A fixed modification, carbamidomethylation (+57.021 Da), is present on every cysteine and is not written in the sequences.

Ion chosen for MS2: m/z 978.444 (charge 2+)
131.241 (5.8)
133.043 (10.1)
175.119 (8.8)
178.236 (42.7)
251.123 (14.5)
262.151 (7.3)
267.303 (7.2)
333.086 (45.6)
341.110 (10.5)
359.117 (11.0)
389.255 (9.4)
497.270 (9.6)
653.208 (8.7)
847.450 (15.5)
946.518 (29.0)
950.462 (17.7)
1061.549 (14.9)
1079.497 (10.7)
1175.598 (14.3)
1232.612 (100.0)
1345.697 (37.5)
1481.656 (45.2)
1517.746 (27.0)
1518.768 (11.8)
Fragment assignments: 1232.612 y11; 333.086 int CGD; 1345.697 y12; 946.518 y8; 1517.746 y14; 847.450 y7; 1061.549 y9; 251.123 a2; 1175.598 y10; 133.043 imm C(cam); 389.255 y3; 175.119 y1
Likeliest peptide: MFCGDLGNDVTDELLTR
Probability correct: 99%
PTMs: only the fixed ones; Molecular formula: C81H130N22O30S2; Calculated monoisotopic mass: 1954.8765 Da; Share of listed intensity explained: 63%; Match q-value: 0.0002; Stretches of unproven order: M1-C3, G4-D5, T11-L14, L15-T16

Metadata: The study's record names Spodoptera frugiperda and Trichoplusia ni. Conditions of this sample: strain: High Five; material: cells; extract: tryptic peptides, high pH reversed-phase prefractionated; method: MaxQuant Andromeda peak list, HCD FTMS. Enzyme: trypsin. Peaks come from MaxQuant's processed lists, in which most multiply charged fragments are given as 1+.